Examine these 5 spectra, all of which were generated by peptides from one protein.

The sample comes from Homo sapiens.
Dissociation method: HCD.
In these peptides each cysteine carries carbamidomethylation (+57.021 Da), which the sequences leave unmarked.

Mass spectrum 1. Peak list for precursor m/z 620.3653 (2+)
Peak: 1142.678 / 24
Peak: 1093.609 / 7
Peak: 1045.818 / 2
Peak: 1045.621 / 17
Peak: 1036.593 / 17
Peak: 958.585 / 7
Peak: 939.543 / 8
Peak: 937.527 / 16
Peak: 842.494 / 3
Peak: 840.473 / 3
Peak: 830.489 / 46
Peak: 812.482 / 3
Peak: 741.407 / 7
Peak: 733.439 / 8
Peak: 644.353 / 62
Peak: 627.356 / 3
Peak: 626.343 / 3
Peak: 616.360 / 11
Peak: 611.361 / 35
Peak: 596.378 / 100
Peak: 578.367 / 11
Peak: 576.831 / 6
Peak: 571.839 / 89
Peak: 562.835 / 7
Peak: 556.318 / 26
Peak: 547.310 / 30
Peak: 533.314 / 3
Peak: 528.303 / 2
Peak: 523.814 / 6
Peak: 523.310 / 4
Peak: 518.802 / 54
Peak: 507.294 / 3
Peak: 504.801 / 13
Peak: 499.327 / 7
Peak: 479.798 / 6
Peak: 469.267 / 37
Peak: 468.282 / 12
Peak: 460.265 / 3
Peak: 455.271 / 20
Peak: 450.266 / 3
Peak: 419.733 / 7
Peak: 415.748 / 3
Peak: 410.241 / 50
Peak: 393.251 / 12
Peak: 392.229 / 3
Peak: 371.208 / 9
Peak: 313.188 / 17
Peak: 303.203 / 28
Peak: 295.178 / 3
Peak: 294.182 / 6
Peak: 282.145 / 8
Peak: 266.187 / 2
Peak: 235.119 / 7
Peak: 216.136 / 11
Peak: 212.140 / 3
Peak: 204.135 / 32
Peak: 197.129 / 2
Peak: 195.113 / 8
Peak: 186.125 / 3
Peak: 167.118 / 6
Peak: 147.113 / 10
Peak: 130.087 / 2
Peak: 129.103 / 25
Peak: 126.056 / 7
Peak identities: 147.113 is y1 +K | 204.135 is y2 +G | 303.203 is y3 +V | 499.327 is y5 +PV | 596.378 is y6 +P | 733.439 is y7 +H | 830.489 is y8 +P | 415.748 is y8++ | 958.585 is y9 +K | 479.798 is y9++ | 1045.621 is y10 +S | 523.310 is y10++ | 1142.678 is y11 +P | 571.839 is y11++ | 195.113 is b2 +PP | 282.145 is b3 +S | 410.241 is b4 +K | 507.294 is b5 +P | 644.353 is b6 +H | 741.407 is b7 +P | 371.208 is b7++ | 419.733 is b8++ +P | 937.527 is b9 +V | 469.267 is b9++ | 1036.593 is b10 +V | 518.802 is b10++ | 1093.609 is b11 +G | 547.310 is b11++ | 129.103 is y1-H2O | 130.087 is y1-NH3 | 186.125 is y2-H2O | 562.835 is y11-H2O++ | 392.229 is b4-H2O | 626.343 is b6-H2O | 460.265 is b9-H2O++ | 167.118 is a2 | 616.360 is a6 | 611.361 is precursor-H2O++ | 197.129 is internal PV | 216.136 is internal SK | 235.119 is internal PH | 294.182 is internal PPV | 295.178 is internal PSK-H2O | 313.188 is internal PSK | 393.251 is internal PPVV
Top candidate: PPSKPHPPVVGK, high

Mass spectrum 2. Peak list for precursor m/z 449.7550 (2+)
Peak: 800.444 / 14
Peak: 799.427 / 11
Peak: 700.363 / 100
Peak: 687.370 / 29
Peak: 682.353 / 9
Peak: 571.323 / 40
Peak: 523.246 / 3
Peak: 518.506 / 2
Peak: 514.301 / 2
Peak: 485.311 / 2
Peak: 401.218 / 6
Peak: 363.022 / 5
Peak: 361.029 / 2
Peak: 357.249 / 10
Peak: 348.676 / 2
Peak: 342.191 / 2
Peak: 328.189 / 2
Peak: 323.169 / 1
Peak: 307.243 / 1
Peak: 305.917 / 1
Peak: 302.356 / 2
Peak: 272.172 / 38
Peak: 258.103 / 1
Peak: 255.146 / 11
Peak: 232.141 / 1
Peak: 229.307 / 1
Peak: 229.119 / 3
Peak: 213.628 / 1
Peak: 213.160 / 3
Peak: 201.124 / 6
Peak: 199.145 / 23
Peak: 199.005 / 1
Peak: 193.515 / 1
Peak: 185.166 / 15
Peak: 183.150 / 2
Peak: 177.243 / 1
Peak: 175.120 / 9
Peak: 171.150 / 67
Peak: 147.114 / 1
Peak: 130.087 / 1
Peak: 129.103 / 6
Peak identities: 175.120 is y1 +R | 272.172 is y2 +P | 401.218 is y3 +E | 514.301 is y4 +L | 571.323 is y5 +G | 700.363 is y6 +E | 799.427 is y7 +V | 199.145 is b2 +VV | 328.189 is b3 +E | 255.146 is y2-NH3 | 682.353 is y6-H2O | 171.150 is a2 | 201.124 is internal VE-CO | 229.119 is internal VE
Top candidate: VVEGLEPR, high

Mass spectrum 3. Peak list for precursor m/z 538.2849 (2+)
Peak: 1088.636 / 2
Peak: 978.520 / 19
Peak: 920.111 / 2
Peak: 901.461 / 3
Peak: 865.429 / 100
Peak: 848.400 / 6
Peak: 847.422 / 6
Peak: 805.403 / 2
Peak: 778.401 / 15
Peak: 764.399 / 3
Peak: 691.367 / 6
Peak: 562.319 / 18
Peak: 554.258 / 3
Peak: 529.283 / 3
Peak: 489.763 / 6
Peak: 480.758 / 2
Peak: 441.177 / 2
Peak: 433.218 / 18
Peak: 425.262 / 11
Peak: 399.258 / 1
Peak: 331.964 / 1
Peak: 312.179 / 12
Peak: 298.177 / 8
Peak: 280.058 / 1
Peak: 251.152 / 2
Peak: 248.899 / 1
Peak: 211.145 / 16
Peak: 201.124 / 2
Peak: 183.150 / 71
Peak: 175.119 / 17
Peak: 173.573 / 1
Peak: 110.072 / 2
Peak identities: 175.119 is y1 +R | 312.179 is y2 +H | 425.262 is y3 +L | 562.319 is y4 +H | 691.367 is y5 +E | 778.401 is y6 +S | 865.429 is y7 +S | 433.218 is y7++ | 978.520 is y8 +I | 489.763 is y8++ | 211.145 is b2 +PI | 298.177 is b3 +S | 764.399 is b7 | 901.461 is b8 +H | 847.422 is y7-H2O | 848.400 is y7-NH3 | 480.758 is y8-H2O++ | 183.150 is a2 | 529.283 is precursor-H2O++ | 201.124 is internal IS | 251.152 is internal HL | 441.177 is internal SSEH | 110.072 is immonium H
Top candidate: PISSEHLHR, high

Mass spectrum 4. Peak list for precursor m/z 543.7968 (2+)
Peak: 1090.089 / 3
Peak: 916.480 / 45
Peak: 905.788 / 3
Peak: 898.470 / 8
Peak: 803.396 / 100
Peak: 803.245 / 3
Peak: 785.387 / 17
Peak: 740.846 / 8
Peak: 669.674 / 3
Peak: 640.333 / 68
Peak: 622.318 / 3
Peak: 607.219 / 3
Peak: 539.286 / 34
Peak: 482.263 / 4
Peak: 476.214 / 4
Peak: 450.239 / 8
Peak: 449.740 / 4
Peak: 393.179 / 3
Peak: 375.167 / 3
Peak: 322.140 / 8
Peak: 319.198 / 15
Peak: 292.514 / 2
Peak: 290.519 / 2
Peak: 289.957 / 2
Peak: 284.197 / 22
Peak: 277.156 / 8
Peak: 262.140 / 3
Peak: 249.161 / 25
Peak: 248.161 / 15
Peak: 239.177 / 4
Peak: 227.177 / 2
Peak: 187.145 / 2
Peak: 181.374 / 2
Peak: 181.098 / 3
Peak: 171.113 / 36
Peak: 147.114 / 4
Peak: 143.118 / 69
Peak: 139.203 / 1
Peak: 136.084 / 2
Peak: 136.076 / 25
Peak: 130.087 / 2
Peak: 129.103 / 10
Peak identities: 147.114 is y1 +K | 248.161 is y2 +T | 319.198 is y3 +A | 482.263 is y4 +Y | 539.286 is y5 +G | 640.333 is y6 +T | 803.396 is y7 +Y | 916.480 is y8 +I | 171.113 is b2 +GI | 284.197 is b3 +I | 129.103 is y1-H2O | 130.087 is y1-NH3 | 622.318 is y6-H2O | 785.387 is y7-H2O | 898.470 is y8-H2O | 449.740 is y8-H2O++ | 143.118 is a2 | 227.177 is internal II | 249.161 is internal IY-CO | 277.156 is internal IY | 322.140 is internal YTG | 393.179 is internal TGYA | 136.076 is immonium Y
Top candidate: GIIYTGYATK, high

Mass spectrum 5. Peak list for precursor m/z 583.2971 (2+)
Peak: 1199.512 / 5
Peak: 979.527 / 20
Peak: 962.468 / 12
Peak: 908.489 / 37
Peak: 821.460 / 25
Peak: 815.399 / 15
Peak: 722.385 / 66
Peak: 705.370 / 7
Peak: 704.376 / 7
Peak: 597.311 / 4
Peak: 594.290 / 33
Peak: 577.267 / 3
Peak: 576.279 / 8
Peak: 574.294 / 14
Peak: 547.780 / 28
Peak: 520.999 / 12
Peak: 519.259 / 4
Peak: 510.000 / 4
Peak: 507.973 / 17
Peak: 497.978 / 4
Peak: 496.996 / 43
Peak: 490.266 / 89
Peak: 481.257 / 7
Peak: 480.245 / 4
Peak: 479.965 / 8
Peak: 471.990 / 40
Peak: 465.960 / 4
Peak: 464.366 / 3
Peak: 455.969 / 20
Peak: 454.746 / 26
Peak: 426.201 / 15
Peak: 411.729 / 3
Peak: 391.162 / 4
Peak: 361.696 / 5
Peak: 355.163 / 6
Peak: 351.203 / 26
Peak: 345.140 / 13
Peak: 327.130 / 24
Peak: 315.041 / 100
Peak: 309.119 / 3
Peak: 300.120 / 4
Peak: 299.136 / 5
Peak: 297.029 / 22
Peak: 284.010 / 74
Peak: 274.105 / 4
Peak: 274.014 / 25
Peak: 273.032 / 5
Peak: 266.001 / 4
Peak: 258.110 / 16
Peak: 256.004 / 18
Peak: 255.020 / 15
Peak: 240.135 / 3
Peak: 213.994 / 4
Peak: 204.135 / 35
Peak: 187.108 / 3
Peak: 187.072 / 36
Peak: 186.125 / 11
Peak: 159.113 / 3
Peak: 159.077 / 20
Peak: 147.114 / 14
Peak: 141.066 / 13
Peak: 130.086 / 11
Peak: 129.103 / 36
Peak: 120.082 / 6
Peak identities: 147.114 is y1 +K | 204.135 is y2 +G | 351.203 is y3 +F | 480.245 is y4 +E | 594.290 is y5 +N | 722.385 is y6 +K | 361.696 is y6++ | 821.460 is y7 +V | 908.489 is y8 +S | 454.746 is y8++ | 979.527 is y9 +A | 490.266 is y9++ | 547.780 is y10++ +D | 187.072 is b2 +AD | 258.110 is b3 +A | 345.140 is b4 +S | 815.399 is b8 | 962.468 is b9 +F | 129.103 is y1-H2O | 130.086 is y1-NH3 | 186.125 is y2-H2O | 187.108 is y2-NH3 | 576.279 is y5-H2O | 577.267 is y5-NH3 | 704.376 is y6-H2O | 481.257 is y9-H2O++ | 327.130 is b4-H2O | 426.201 is b5-H2O | 159.077 is a2 | 574.294 is precursor-H2O++ | 274.105 is internal DAS | 391.162 is internal NEF | 519.259 is internal KNEF | 120.082 is immonium F
Top candidate: ADASVKNEFGK, high

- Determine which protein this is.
  Fibronectin type 3 and ankyrin repeat domains protein 1 (FANK1, Q8TC84).

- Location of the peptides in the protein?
  PPSKPHPPVVGK (8-19), GIIYTGYATK (60-69), VVEGLEPR (71-78), PISSEHLHR (108-116), ADASVKNEFGK (302-312).

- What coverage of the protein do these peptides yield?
  50 of 345 residues (14%).